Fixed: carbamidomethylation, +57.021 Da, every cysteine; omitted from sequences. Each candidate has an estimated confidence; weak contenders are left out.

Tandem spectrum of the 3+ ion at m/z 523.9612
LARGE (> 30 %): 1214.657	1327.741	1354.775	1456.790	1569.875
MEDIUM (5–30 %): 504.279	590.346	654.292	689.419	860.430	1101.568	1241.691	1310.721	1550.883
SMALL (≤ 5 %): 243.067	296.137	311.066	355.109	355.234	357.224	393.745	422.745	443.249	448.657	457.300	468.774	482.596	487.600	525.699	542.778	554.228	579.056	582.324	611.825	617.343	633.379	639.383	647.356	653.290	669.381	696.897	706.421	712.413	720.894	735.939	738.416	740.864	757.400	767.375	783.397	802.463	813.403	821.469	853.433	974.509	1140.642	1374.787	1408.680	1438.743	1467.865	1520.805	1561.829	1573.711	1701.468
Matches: unassigned

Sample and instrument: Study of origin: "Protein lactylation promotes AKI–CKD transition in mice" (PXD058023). The sample was prepared from Mus musculus. Digestion enzyme: trypsin. Note that the instrument was timsTOF Pro. Peaks come from MaxQuant's processed lists, in which most multiply charged fragments are given as 1+.